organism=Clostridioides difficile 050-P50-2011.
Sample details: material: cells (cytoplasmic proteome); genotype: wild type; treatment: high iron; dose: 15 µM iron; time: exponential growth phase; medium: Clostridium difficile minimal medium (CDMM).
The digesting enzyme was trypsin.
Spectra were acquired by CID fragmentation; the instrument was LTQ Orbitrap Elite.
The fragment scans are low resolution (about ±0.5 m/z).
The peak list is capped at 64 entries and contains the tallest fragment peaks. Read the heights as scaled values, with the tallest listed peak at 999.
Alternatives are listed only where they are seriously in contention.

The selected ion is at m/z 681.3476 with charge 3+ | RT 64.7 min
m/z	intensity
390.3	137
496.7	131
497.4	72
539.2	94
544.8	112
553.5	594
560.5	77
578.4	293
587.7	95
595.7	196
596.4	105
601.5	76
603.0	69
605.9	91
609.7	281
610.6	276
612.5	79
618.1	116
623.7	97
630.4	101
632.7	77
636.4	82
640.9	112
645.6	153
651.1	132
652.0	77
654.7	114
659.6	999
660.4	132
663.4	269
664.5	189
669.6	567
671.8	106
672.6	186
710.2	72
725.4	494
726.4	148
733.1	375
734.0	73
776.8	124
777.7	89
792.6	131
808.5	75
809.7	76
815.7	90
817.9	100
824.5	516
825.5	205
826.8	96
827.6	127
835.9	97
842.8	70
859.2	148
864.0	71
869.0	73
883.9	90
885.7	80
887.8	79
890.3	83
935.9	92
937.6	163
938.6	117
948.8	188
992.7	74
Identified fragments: {"390.3": "y3 +DQK", "578.4": "y5 +ST", "725.4": "y6 +F", "824.5": "y7 +V", "937.6": "y8 +L", "827.6": "y14++", "496.7": "b8++", "553.5": "b9++ +I", "659.6": "b11++ +LV", "733.1": "b12++ +F", "776.8": "b13++ +S", "948.8": "b16++ +TDQ", "726.4": "y6 isotope", "825.5": "y7 isotope", "938.6": "y8 isotope"}
Peptide: M(+15.99)KIDQM(+15.99)VNILVFSTDQK - 0.99
Monoisotopic mass: 2041.0224 Da; Mass error: -0.7 ppm; Share of listed intensity explained: 44%; Bonds covered: 9 of 16; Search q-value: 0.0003; Observed mass: 2041.021 Da